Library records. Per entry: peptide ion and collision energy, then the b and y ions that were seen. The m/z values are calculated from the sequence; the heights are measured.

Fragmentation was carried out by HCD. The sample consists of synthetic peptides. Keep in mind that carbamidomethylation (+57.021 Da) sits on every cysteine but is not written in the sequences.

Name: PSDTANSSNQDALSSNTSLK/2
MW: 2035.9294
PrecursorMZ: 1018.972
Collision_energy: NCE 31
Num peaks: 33
147.113 314 y1
185.092 181 b2
260.197 230 y2
300.119 600 b3
347.229 236 y3
401.167 352 b4
448.277 195 y4
472.204 487 b5
562.320 345 y5
586.247 457 b6
639.320 28 y12²⁺
649.352 495 y6
673.279 133 b7
736.384 999 y7
760.311 121 b8
849.468 406 y8
874.354 93 b9
920.505 373 y9
926.930 19 y18²⁺
1035.532 296 y10
1117.439 225 b11
1163.590 253 y11
1188.476 73 b12
1277.633 315 y12
1301.560 234 b13
1364.665 391 y13
1388.592 80 b14
1451.697 396 y14
1565.740 368 y15
1589.667 80 b16
1636.777 199 y16
1737.825 86 y17
1852.852 42 y18

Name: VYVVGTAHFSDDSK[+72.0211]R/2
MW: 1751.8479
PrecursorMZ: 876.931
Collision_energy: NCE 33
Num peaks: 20
175.119 214 y1
263.139 999 b2
362.207 535 b3
462.267 396 y3
532.244 239 y8²⁺
577.294 273 y4
618.286 70 y10²⁺
646.797 175 y11²⁺
692.321 68 y5
696.331 362 y12²⁺
745.865 133 y13²⁺
779.353 391 y6
827.397 81 y14²⁺
926.421 640 y7
1063.480 621 y8
1134.517 363 y9
1235.565 183 y10
1292.587 931 y11
1391.655 436 y12
1490.723 199 y13

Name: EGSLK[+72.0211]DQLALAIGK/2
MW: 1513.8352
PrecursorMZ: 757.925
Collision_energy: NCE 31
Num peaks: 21
147.113 309 y1
187.071 127 b2
204.134 999 y2
274.103 407 b3
317.218 615 y3
388.255 781 y4
501.340 156 y5
564.835 60 y10²⁺
572.377 506 y6
587.304 53 b5
621.377 57 y11²⁺
685.461 363 y7
693.404 108 y13²⁺
813.519 293 y8
830.389 76 b7
928.546 916 y9
943.473 49 b8
1014.510 15 b9
1128.662 661 y10
1241.746 31 y11
1328.778 47 y12

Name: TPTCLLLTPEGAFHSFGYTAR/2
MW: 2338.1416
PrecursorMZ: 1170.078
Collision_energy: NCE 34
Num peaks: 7
175.119 353 y1
199.108 58 b2
460.186 999 b4
573.270 371 b5
686.354 113 b6
900.486 81 b8
1183.603 240 b11

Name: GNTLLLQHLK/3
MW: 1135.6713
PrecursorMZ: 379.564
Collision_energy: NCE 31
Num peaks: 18
147.113 647 y1
172.072 529 b2
199.132 28 y3²⁺
260.197 265 y2
263.161 55 y4²⁺
273.119 189 b3
319.703 532 y5²⁺
376.245 801 y6²⁺
386.203 34 b4
397.256 715 y3
432.787 366 y7²⁺
483.311 297 y8²⁺
499.287 8 b5
525.314 643 y4
540.332 8 y9²⁺
638.398 999 y5
751.482 856 y6
864.567 54 y7

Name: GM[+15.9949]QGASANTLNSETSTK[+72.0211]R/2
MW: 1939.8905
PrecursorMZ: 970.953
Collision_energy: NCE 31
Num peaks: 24
175.119 608 y1
205.064 623 b2
333.123 330 b3
375.235 209 y2
390.144 33 b4
461.181 145 b5
476.283 109 y3
548.213 127 b6
563.315 305 y4
619.250 158 b7
661.831 85 y11²⁺
664.362 661 y5
733.293 143 b8
740.866 291 y13²⁺
793.405 137 y6
880.437 767 y7
994.480 999 y8
1107.564 216 y9
1208.612 476 y10
1322.655 219 y11
1393.692 316 y12
1480.724 792 y13
1551.761 82 y14
1608.782 127 y15

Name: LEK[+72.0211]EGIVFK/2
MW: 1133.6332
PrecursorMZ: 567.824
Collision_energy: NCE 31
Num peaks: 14
147.113 999 y1
243.134 280 b2
294.181 385 y2
315.161 16 b5²⁺
393.250 237 y3
443.250 354 b3
446.761 149 y7²⁺
511.282 104 y8²⁺
563.355 268 y5
629.314 64 b5
692.398 491 y6
742.398 28 b6
892.514 450 y7
1021.556 195 y8

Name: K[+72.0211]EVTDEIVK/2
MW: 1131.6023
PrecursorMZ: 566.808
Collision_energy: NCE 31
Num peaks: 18
147.113 446 y1
246.181 359 y2
302.171 719 y5²⁺
330.166 659 b2
359.265 104 y3
387.679 6 b6²⁺
429.234 230 b3
466.750 3 y8²⁺
488.308 181 y4
530.282 69 b4
603.335 101 y5
645.309 74 b5
704.383 502 y6
774.352 147 b6
803.451 999 y7
887.436 71 b7
932.494 386 y8
986.504 7 b8

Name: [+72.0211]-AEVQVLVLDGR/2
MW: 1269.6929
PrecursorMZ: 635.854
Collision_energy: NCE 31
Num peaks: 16
144.066 446 b1
175.119 425 y1
232.140 381 y2
273.108 999 b2
280.164 90 y5²⁺
347.167 369 y3
372.177 638 b3
460.251 230 y4
500.235 185 b4
559.320 422 y5
599.304 346 b5
672.404 714 y6
712.388 51 b6
771.472 696 y7
899.531 704 y8
998.599 19 y9

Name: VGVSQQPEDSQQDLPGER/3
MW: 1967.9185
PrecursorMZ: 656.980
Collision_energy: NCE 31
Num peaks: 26
175.119 518 y1
229.622 122 y4²⁺
286.164 179 y5²⁺
304.162 100 y2
343.198 106 b4
361.183 100 y3
458.236 999 y4
471.256 159 b5
515.252 42 y9²⁺
571.320 451 y5
599.315 255 b6
685.813 280 y12²⁺
686.347 508 y6
749.842 13 y13²⁺
814.405 556 y7
825.410 41 b8
857.387 79 y15²⁺
906.922 24 y16²⁺
940.437 188 b9
942.464 65 y8
1027.469 14 b10
1029.496 13 y9
1144.523 54 y10
1273.566 55 y11
1370.618 17 y12
1398.613 11 b13